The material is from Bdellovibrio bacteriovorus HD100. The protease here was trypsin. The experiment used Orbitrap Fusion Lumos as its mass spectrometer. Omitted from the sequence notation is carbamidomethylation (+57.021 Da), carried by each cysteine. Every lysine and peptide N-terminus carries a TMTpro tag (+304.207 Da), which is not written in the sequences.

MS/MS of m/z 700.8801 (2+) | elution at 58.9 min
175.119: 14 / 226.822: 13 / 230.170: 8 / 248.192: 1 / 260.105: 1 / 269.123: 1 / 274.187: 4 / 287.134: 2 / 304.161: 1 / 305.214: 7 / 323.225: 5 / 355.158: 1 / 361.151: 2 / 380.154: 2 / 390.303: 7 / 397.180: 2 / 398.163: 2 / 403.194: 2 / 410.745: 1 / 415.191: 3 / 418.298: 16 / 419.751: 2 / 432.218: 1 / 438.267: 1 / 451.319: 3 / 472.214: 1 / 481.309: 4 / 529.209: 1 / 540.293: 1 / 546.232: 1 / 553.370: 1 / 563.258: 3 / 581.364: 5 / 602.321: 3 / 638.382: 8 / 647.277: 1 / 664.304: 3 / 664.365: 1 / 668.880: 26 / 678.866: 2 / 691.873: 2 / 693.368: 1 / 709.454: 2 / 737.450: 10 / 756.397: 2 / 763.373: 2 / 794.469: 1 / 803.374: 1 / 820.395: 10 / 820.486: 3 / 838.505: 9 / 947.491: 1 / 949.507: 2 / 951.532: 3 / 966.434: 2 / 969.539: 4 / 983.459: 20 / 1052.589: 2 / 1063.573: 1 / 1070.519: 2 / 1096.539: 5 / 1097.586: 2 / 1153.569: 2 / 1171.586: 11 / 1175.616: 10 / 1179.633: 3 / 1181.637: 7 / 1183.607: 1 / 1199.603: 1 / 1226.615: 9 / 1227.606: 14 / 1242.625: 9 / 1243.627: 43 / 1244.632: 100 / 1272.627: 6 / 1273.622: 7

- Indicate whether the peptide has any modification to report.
  No, none.

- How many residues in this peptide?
  It has 9 residues.

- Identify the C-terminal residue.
  Arginine [R].

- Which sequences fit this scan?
  * LYGVTMQER (confident)

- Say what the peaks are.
  * 175.119 = y1
* 304.161 = y2
* 432.218 = y3
* 563.258 = y4
* 664.304 = y5
* 763.373 = y6
* 820.395 = y7
* 983.459 = y8
* 418.298 = b1
* 581.364 = b2
* 638.382 = b3
* 737.450 = b4
* 838.505 = b5
* 969.539 = b6
* 1097.586 = b7
* 287.134 = y2-NH3
* 415.191 = y3-NH3
* 546.232 = y4-NH3
* 647.277 = y5-NH3
* 803.374 = y7-NH3
* 966.434 = y8-NH3
* 820.486 = b5-H2O
* 951.532 = b6-H2O
* 390.303 = a1
* 553.370 = a2
* 709.454 = a4
* 691.873 = p-H2O^2+
* 361.151 = int. TMQ
* 305.214 = cleaved tag